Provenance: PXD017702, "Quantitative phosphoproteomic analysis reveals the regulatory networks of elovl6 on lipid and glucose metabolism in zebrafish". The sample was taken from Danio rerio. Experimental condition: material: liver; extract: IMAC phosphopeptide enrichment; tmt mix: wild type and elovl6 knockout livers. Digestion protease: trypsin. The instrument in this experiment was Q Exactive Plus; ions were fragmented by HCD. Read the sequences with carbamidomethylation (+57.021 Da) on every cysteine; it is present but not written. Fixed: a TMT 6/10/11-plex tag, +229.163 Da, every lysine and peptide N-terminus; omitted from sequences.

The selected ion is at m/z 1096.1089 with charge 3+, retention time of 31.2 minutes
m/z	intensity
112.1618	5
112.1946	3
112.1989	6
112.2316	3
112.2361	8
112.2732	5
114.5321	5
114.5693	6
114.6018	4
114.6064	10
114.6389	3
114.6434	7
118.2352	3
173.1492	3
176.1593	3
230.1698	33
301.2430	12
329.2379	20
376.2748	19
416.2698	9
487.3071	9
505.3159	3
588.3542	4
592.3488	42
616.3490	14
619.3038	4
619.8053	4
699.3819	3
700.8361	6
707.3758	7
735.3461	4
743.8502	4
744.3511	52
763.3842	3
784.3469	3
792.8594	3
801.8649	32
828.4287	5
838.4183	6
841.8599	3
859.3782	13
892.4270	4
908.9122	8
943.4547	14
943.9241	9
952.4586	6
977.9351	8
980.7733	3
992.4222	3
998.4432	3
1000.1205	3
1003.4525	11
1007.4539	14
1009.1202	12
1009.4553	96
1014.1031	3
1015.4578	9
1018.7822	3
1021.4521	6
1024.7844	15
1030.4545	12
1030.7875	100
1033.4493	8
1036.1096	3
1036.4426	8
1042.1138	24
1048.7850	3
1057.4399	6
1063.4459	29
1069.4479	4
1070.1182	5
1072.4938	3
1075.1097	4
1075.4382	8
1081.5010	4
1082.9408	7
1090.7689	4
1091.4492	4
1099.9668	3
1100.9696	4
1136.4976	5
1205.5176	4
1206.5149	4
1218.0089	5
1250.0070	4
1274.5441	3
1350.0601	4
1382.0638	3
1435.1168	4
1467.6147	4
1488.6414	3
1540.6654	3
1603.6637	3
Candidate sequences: {"VSAEM[Oxidation]EDES[Phospho]S[Phospho]VDDSYRENMDSEK": "favoured, 65%", "VSAEM[Oxidation]EDES[Phospho]SVDDS[Phospho]YRENMDSEK": "outside chance, 20%", "VSAEM[Oxidation]EDESS[Phospho]VDDS[Phospho]YRENMDSEK": "outside chance, 10%"}
Organism: Danio rerio; Measured neutral mass: 3285.305 Da
Assignments for the leading candidate: 230.1698 (whole tag), 301.2430 (a1), 329.2379 (b1), 376.2748 (y1), 416.2698 (b2), 487.3071 (b3), 505.3159 (y2), 588.3542 (a4), 592.3488 (y3), 616.3490 (b4), 619.3038 (y8^2+), 619.8053 (y8^2+ iso1), 699.3819 (b5-CH4SO), 700.8361 (y9^2+), 707.3758 (y4), 735.3461 (y10-H2O^2+), 744.3511 (y10^2+), 763.3842 (b5), 792.8594 (y11-H2O^2+), 801.8649 (y11^2+), 828.4287 (b6-CH4SO), 838.4183 (y5), 859.3782 (y12^2+), 892.4270 (b6), 908.9122 (y13^2+), 943.4547 (b7-CH4SO), 952.4586 (y6), 1007.4539 (b7), 1063.4459 (p-H3PO4^3+), 1072.4938 (b8-CH4SO), 1081.5010 (y7), 1091.4492 (y16-H3PO4^2+), 1136.4976 (b8), 1205.5176 (b9-H3PO4), 1206.5149 (b9-H3PO4 iso1)